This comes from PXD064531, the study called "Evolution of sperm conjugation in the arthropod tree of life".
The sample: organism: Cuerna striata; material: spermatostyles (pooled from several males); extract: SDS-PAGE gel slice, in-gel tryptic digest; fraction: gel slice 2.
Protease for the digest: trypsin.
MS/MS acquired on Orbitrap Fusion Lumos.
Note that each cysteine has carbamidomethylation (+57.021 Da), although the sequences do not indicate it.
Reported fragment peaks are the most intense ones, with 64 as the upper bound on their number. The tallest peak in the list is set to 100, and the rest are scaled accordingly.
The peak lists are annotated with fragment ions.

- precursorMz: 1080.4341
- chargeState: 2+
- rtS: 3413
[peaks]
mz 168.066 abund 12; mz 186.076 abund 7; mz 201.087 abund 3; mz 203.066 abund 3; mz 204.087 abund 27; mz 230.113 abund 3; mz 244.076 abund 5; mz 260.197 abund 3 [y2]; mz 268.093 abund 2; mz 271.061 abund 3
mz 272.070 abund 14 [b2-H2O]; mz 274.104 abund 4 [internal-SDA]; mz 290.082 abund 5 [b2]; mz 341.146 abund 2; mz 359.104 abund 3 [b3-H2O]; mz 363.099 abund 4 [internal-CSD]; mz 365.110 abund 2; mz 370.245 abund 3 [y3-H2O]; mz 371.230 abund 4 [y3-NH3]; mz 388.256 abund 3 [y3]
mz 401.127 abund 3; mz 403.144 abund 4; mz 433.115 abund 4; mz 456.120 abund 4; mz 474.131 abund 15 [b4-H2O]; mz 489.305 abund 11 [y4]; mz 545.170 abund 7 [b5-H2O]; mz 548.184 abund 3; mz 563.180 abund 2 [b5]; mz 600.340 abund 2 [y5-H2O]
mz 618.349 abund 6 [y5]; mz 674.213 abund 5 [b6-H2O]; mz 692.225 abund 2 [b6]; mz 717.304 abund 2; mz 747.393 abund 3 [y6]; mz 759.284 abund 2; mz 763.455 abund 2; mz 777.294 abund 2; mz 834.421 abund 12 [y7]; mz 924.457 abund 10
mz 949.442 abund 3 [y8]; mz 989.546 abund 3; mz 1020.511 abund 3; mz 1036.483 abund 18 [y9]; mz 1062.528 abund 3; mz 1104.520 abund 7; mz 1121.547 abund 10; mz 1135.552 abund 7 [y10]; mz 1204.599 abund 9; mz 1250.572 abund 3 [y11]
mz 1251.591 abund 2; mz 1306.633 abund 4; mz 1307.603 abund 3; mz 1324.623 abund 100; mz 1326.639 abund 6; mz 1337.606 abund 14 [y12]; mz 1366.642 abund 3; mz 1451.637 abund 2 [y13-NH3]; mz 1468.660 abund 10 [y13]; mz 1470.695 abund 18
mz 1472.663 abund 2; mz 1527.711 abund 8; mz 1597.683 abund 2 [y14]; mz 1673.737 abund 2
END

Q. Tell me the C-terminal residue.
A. That is lysine (K).

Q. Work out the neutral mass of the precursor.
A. With 1.00728 as the proton mass, (m/z − 1.00728) × 2 = 2158.854 Da.

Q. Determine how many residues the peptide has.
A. Length: 19 residues.

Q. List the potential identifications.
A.
  ECSDAEMSDVSDSEETQIK: 0.99

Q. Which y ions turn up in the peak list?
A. y2, y3, y4, y5, y6, y7, y8, y9, y10, y11, y12, y13 and y14.

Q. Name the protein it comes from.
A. Uncharacterized protein (g.32109, A0A1B6FI56, Cuerna arida), residues 145 to 163 (other genes whose proteins hold it: 1).